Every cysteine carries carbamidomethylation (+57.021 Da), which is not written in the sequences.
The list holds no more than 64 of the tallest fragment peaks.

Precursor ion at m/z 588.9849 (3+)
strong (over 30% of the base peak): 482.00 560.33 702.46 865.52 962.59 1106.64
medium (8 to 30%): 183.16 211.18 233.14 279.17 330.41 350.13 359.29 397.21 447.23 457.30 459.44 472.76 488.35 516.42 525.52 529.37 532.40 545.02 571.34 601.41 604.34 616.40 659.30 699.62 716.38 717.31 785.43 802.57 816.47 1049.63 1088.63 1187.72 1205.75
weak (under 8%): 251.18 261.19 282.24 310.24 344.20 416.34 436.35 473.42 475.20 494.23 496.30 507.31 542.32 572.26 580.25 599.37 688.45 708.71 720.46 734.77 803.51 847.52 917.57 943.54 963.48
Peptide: YDAPIVGSPYTIELVK, 99%
Formula: C83H129N17O25
Mass error: -1.0 ppm
Bonds covered: 12 of 15
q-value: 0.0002
Observed mass: 1763.933 Da
Assignments: 962.59 (y8+) | 482.00 (y8++) | 702.46 (y6+) | 865.52 (y7+) | 1106.64 (y10+) | 560.33 (b5+) | 699.62 (y13-H2O++) | 472.76 (y8-H2O++) | 1088.63 (y10-H2O+) | 1187.72 (y11-H2O+) | 716.38 (b7+) | 279.17 (b2+) | 1205.75 (y11+) | 601.41 (y5+) | 532.40 (b10++) | 488.35 (y4+) | 785.43 (b8-H2O+) | 447.23 (b4+) | 516.42 (y9-H2O++) | 545.02 (y10-H2O++) | 717.31 (b7+ isotope) | 359.29 (y3+) | 525.52 (y9++) | 659.30 (b6+) | 1049.63 (y9+) | 350.13 (b3+) | 330.41 (b6++) | 251.18 (a2+) | 261.19 (b2-H2O+) | 542.32 (b5-H2O+) | 847.52 (y7-H2O+) | 963.48 (y8+ isotope) | 688.45 (a7+) | 708.71 (y13++)

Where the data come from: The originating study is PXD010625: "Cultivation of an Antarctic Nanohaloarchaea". Sample conditions: run type: fraction series; organism: Candidatus Nanohaloarchaeum antarcticus with Halorubrum lacusprofundi (enrichment co-culture); material: cells (whole cell protein extract); extract: SDS-PAGE gel slice, in-gel trypsin digest; fraction: gel slice 52-95 kDa. The proteins had been digested by trypsin. Tandem mass spectra were obtained on Orbitrap Fusion Lumos. Low-resolution MS/MS; allow 0.5 m/z on fragment masses.